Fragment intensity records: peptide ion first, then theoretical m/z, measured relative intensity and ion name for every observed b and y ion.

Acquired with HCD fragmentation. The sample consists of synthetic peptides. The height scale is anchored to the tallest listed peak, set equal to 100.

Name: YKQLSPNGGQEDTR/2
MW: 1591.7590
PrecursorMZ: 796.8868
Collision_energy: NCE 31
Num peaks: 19
175.119 1 y1
276.167 46 y2
292.166 27 b2
391.194 3 y3
420.224 26 b3
487.220 5 y9^2
530.736 3 y10^2
533.308 12 b4
620.340 19 b5
651.308 2 y12^2
705.316 3 y6
715.355 14 y13^2
762.338 8 y7
876.381 5 y8
973.433 100 y9
1060.465 62 y10
1173.549 37 y11
1301.608 26 y12
1317.607 14 b12

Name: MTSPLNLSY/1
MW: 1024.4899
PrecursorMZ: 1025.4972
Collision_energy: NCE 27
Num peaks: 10
269.113 5 y2
320.127 3 b3
417.180 7 b4
496.240 10 y4
530.264 11 b5
644.307 25 b6
706.377 100 y6
757.391 64 b7
793.409 24 y7
844.423 18 b8

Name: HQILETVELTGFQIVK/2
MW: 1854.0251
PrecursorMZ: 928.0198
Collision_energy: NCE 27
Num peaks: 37
147.113 9 y1
246.181 12 y2
266.125 100 b2
359.265 11 y3
379.209 48 b3
487.324 10 y4
492.293 30 b4
532.293 3 b9^2
582.817 5 b10^2
611.327 3 b11^2
621.336 30 b5
634.392 7 y5
684.862 10 b12^2
691.414 17 y6
722.383 11 b6
748.891 8 b13^2
792.461 18 y7
805.433 9 b14^2
821.452 16 b7
854.967 3 b15^2
859.490 10 y15^2
905.545 18 y8
950.494 20 b8
1034.588 33 y9
1063.578 18 b9
1133.656 25 y10
1164.626 12 b10
1221.647 8 b11
1234.704 39 y11
1363.747 38 y12
1368.716 9 b12
1476.831 57 y13
1496.774 12 b13
1589.915 75 y14
1609.858 9 b14
1708.927 6 b15
1717.974 7 y15

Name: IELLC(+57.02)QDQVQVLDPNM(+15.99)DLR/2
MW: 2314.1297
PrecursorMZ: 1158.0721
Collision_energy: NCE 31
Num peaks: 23
175.119 5 y1
243.134 24 b2
288.203 16 y2
356.218 28 b3
403.230 3 y3
469.302 6 b4
550.265 2 y4
629.333 3 b5
757.391 3 b6
761.361 100 y6
872.418 8 b7
876.388 33 y7
989.472 27 y8
1000.477 8 b8
1088.541 16 y9
1099.545 9 b9
1216.599 22 y10
1227.604 4 b10
1315.667 8 y11
1326.672 3 b11
1443.726 4 y12
1558.753 3 y13
1686.812 2 y14

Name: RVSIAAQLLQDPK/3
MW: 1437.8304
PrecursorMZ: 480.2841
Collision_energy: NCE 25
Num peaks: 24
147.113 4 y1
244.166 68 y2
264.169 12 b5^2
299.687 32 b6^2
300.671 4 y5^2
343.209 2 b3
357.213 5 y6^2
359.193 11 y3
363.716 19 b7^2
420.259 13 b8^2
421.243 2 y7^2
456.293 33 b4
456.761 1 y8^2
476.801 2 b9^2
487.251 36 y4
527.330 100 b5
598.367 59 b6
600.335 95 y5
713.419 85 y6
726.426 84 b7
839.510 27 b8
841.478 15 y7
912.515 4 y8
952.594 2 b9

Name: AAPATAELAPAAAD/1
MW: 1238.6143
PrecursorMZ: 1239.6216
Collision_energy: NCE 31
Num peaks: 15
143.081 5 b2
240.134 35 b3
276.119 4 y3
311.171 40 b4
412.219 15 b5
444.209 87 y5
483.256 17 b6
515.246 32 y6
612.299 44 b7
628.330 7 y7
725.383 100 b8
796.420 45 b9
893.473 10 b10
964.510 8 b11
1035.547 7 b12

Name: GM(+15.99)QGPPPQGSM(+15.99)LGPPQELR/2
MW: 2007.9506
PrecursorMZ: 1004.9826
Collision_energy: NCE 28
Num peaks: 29
175.119 11 y1
205.064 2 b2
288.203 8 y2
333.123 2 b3
390.144 11 b4
417.246 6 y3
487.197 4 b5
584.250 5 b6
642.357 7 y5
713.361 4 y13^2
739.410 45 y6
761.888 14 y14^2
796.431 35 y7
809.361 8 b8
810.414 100 y15^2
838.925 37 y16^2
866.383 3 b9
902.954 15 y17^2
909.515 10 y8
953.415 3 b10
1056.551 6 y9
1100.450 2 b11
1143.583 6 y10
1200.604 17 y11
1213.534 6 b12
1270.555 8 b13
1425.715 8 y13
1522.768 12 y14
1619.821 5 y15

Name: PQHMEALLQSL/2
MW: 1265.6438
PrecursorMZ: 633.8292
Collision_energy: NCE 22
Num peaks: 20
132.102 14 y1
219.134 60 y2
226.119 3 b2
347.193 34 y3
363.178 4 b3
404.195 17 b7^2
460.277 17 y4
460.737 25 b8^2
494.218 5 b4
524.766 100 b9^2
568.282 75 b10^2
573.361 8 y5
623.261 15 b5
644.398 5 y6
694.298 28 b6
773.440 4 y7
807.382 76 b7
920.466 85 b8
1048.524 62 b9
1135.556 6 b10

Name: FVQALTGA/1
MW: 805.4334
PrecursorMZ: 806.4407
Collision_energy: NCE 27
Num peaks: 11
247.144 6 b2
248.124 8 y3
361.208 5 y4
375.203 43 b3
432.245 11 y5
446.240 100 b4
559.324 91 b5
560.304 18 y6
659.372 2 y7
660.372 71 b6
717.393 16 b7

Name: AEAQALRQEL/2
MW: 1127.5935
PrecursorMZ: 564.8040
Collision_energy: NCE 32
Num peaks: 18
132.102 8 y1
201.087 82 b2
272.124 16 b3
389.203 1 y3
400.183 6 b4
429.246 1 y7^2
464.764 1 y8^2
471.220 5 b5
529.285 1 y9^2
545.304 34 y4
658.388 44 y5
729.425 100 y6
740.405 11 b7
857.484 39 y7
868.464 6 b8
928.521 73 y8
997.506 6 b9
1057.564 3 y9

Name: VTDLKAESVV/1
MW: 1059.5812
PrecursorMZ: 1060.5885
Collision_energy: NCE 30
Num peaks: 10
316.150 100 b3
429.234 46 b4
557.329 18 b5
628.366 94 b6
632.361 19 y6
745.445 17 y7
757.409 51 b7
844.441 53 b8
943.509 50 b9
961.520 13 y9